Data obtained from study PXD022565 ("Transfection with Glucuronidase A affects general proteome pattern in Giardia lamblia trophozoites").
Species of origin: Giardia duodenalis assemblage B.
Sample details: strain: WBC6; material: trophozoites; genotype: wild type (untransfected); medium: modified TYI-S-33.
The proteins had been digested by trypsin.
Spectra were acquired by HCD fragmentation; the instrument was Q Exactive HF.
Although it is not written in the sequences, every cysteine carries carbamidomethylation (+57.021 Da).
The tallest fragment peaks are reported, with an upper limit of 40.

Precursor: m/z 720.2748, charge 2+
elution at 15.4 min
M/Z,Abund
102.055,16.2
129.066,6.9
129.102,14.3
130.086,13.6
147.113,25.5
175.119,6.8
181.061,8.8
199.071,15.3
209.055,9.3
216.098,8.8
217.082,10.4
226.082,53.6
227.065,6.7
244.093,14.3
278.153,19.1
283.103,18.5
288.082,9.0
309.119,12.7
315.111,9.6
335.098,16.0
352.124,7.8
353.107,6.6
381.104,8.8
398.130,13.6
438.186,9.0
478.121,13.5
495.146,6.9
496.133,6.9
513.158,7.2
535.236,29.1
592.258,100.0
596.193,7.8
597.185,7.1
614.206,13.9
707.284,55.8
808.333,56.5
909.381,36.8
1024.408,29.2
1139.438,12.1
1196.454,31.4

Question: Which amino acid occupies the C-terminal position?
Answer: K = lysine.

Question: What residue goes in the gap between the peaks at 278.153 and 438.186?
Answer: They sit 160.033 apart, and that matches cysteine (C) with carbamidomethylation (residue mass 160.031).

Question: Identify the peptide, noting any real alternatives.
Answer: ENGDDTTDGPCMK (prob. 99%)

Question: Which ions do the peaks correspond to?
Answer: y(1) (147.113) | y(2) (278.153) | y(3) (438.186) | y(4) (535.236) | y(5) (592.258) | y(6) (707.284) | y(7) (808.333) | y(8) (909.381) | y(9) (1024.408) | y(10) (1139.438) | y(11) (1196.454) | b(2) (244.093) | y(1)-H2O (129.102) | y(1)-NH3 (130.086) | b(2)-H2O (226.082) | b(2)-NH3 (227.065) | b(3)-H2O (283.103) | b(4)-H2O (398.130) | b(5)-H2O (513.158) | b(6)-H2O (614.206) | a(1) (102.055) | a(2) (216.098) | internal-DT-H2O (199.071) | internal-DT (217.082) | internal-GDD (288.082) | internal-GPC (315.111)

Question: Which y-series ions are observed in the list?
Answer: y1, y2, y3, y4, y5, y6, y7, y8, y9, y10 and y11.